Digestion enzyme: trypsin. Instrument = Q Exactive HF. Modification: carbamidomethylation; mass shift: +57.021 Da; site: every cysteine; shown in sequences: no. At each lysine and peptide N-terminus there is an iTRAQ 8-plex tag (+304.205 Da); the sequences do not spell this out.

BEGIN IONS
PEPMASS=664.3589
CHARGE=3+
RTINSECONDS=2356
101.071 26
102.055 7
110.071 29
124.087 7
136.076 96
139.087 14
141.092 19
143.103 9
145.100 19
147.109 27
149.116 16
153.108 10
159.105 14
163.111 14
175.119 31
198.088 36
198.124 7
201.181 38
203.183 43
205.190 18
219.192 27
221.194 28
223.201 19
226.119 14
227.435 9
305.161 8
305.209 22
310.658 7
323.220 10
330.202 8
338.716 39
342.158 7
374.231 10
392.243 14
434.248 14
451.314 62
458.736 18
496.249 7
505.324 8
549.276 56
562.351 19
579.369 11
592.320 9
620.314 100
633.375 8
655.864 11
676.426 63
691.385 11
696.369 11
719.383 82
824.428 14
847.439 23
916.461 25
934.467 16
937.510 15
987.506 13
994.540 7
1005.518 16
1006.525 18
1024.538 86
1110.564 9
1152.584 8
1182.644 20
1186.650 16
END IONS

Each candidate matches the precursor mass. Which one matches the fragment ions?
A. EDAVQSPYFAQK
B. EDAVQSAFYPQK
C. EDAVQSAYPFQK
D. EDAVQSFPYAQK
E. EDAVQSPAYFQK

B, that is, EDAVQSAFYPQK. For the b and y ions, the match counts are 8 for A, 12 for B, 9 for C, 8 for D and 8 for E.

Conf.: high, 99%
Fragment assignments: 620.31 b3; 136.08 immonium Y; 719.38 b4; 676.43 y3; 451.31 y1; 549.28 b2; 338.72 y3^2; 101.07 immonium Q; 916.46 b6-H2O; 847.44 b5; 305.21 intact tag; 562.35 y2-NH3; 1006.53 b7 M+1; 934.47 b6; 1005.52 b7; 226.12 int(PQ); 434.25 b1; 987.51 b7-H2O; 579.37 y2; 691.39 a4; 592.32 a3; 1152.58 b8; 330.20 y3-NH3^2; 102.06 immonium E